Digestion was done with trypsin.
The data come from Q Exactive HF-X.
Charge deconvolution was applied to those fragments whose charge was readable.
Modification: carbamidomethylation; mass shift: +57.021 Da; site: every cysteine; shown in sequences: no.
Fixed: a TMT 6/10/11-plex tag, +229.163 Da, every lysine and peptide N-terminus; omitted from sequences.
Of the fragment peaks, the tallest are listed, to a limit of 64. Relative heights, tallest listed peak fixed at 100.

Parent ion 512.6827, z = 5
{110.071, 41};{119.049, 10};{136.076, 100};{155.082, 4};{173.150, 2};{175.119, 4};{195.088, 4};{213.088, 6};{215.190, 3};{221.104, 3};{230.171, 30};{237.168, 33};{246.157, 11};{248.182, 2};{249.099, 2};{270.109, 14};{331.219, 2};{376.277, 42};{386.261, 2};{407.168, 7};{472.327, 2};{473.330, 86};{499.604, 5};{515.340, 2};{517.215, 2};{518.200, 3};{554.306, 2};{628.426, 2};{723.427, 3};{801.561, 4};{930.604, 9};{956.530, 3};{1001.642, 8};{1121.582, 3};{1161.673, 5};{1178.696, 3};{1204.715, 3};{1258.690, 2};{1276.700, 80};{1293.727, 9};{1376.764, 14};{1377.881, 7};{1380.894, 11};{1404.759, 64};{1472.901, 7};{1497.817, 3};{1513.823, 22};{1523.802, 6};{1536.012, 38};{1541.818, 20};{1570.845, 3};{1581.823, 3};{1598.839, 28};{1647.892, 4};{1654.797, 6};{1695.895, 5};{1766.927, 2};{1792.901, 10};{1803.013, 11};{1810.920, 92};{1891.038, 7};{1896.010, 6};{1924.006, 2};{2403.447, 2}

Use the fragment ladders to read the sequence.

Precursor m/z 512.6827, charge 5+, neutral mass 2558.377 Da.

From the N-terminus, the b series, with one proton (1.007) as its origin:
b1 331.219: +330.212 = T with the terminal +229.16
b3 801.561: +470.342 = perhaps K(+229.16) + L/I (order unknown)
b4 930.604: +129.043 = E
b5 1001.642: +71.038 = A
b6 1161.673: +160.031 = C(+57.02)
b7 1276.700: +115.027 = D
b8 1404.759: +128.059 = Q
b9 1541.818: +137.059 = H
b10 1598.839: +57.021 = G
b11 1695.895: +97.056 = P
b12 1810.920: +115.025 = D
b13 1924.006: +113.086 = L/I
What remains between the final b ion and the whole peptide (MH+, less water)? 617.37 = an unresolved gap

These steps get as far as T{470.342}EACDQHGPDL{617.37}, leaving the gaps open. L stands for leucine or isoleucine, which have the same mass.

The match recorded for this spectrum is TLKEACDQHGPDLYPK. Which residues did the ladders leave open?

470.342: LK[TMT6plex], 470.342 by calculation
617.37: YPK[TMT6plex], 617.374 by calculation
Total: 2558.377 Da calculated, 2558.377 Da from the precursor.

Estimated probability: 99%
Peak identities: immonium H 110.071; immonium Y 136.076; int GP 155.082; int HG 195.088; int PD 213.088; intact tag 230.171; y2++ 237.168; int GPD 270.109; b1 331.219; y1 376.277; int HGPD 407.168; y2 473.330; b3 801.561; b4 930.604; b5 1001.642; b6 1161.673; b7-H2O 1258.690; b7 1276.700; a8 1376.764; b8 1404.759; a9 1513.823; b9-H2O 1523.802; b9 1541.818; a10 1570.845; b10-NH3 1581.823; b10 1598.839; b11 1695.895; b12-H2O 1792.901; b12 1810.920; a13 1896.010; b13 1924.006